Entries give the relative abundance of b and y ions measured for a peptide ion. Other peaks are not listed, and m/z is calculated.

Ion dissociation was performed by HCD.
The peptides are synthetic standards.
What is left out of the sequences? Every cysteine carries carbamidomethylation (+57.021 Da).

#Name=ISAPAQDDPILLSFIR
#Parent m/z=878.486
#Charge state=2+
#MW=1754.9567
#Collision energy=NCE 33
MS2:
175.119	15.6 "y1"
201.123	11.3 "b2"
435.271	4.6 "y3"
522.303	33.7 "y4"
635.388	22.3 "y5"
658.864	6.0 "y11(2+)"
742.909	96.0 "y13(2+)"
748.472	18.9 "y6"
778.428	21.5 "y14(2+)"
861.556	6.1 "y7"
958.608	100.0 "y8"
1073.635	28.1 "y9"
1188.662	40.7 "y10"
1316.721	26.4 "y11"
1387.758	22.4 "y12"
1484.811	27.2 "y13"

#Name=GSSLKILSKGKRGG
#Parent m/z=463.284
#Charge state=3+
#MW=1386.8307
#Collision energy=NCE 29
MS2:
145.061	20.4 "b2"
232.093	5.8 "b3"
237.643	21.6 "y5(2+)"
289.162	4.1 "y3"
301.690	17.9 "y6(2+)"
345.206	22.6 "y7(2+)"
401.748	17.1 "y8(2+)"
417.257	7.5 "y4"
458.290	52.9 "y9(2+)"
473.272	4.6 "b5"
474.278	100.0 "y5"
486.298	2.1 "b10(2+)"
522.338	88.8 "y10(2+)"
550.345	2.4 "b11(2+)"
578.880	52.3 "y11(2+)"
586.356	19.1 "b6"
602.373	14.8 "y6"
622.396	98.4 "y12(2+)"
665.912	1.9 "y13(2+)"
689.405	25.9 "y7"
699.440	9.4 "b7"
786.472	5.7 "b8"
802.489	13.8 "y8"
915.573	6.9 "y9"

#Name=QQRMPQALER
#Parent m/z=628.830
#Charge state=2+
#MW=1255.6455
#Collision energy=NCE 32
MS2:
175.119	100.0 "y1"
257.124	5.0 "b2"
304.162	7.6 "y2"
357.201	9.9 "y6(2+)"
413.226	12.1 "b3"
417.246	5.6 "y3"
420.711	9.6 "b7(2+)"
477.253	3.1 "b8(2+)"
488.283	11.7 "y4"
500.771	6.1 "y8(2+)"
544.266	11.3 "b4"
564.801	9.9 "y9(2+)"
616.341	4.6 "y5"
713.394	69.0 "y6"
769.377	6.7 "b6"
840.414	18.7 "b7"
844.435	28.9 "y7"
953.499	10.6 "b8"
1082.541	40.4 "b9"

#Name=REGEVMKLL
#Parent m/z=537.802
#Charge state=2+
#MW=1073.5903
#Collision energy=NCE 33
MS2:
132.102	12.9 "y1"
245.186	17.8 "y2"
373.281	4.8 "y3"
472.255	52.1 "b8(2+)"
571.283	35.5 "b5"
702.324	100.0 "b6"
830.419	67.3 "b7"
943.503	2.7 "b8"

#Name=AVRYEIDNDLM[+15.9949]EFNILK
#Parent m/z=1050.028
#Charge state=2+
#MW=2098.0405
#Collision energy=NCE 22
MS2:
147.113	25.0 "y1"
260.197	56.1 "y2"
327.214	10.9 "b3"
373.281	13.5 "y3"
487.324	22.2 "y4"
619.320	21.0 "b5"
634.392	29.4 "y5"
668.814	10.8 "b11(2+)"
732.404	22.5 "b6"
763.435	8.7 "y6"
806.869	13.4 "b13(2+)"
847.431	100.0 "b7"
863.891	36.7 "b14(2+)"
920.433	94.1 "b15(2+)"
964.975	7.6 "y15(2+)"
976.975	40.3 "b16(2+)"
1023.554	56.1 "y8"
1076.501	65.2 "b9"
1189.585	19.5 "b10"
1252.624	62.5 "y10"
1336.620	13.6 "b11"
1367.651	10.1 "y11"
1465.663	14.4 "b12"
1480.735	21.3 "y12"
1612.731	10.9 "b13"
1726.774	16.4 "b14"
1839.858	11.0 "b15"
1952.942	9.8 "b16"

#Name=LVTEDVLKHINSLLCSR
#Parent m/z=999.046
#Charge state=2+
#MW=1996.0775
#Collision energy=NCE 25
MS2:
175.119	14.0 "y1"
213.160	9.9 "b2"
422.182	10.7 "y3"
535.266	9.3 "y4"
558.277	8.5 "b5"
657.345	24.1 "b6"
720.411	23.1 "y12(2+)"
735.382	8.5 "y6"
770.429	24.1 "b7"
777.925	10.9 "y13(2+)"
849.425	16.5 "y7"
892.970	21.1 "y15(2+)"
898.524	15.0 "b8"
962.509	30.9 "y8"
1035.583	11.1 "b9"
1099.568	100.0 "y9"
1148.667	8.8 "b10"
1227.663	21.5 "y10"
1340.747	20.8 "y11"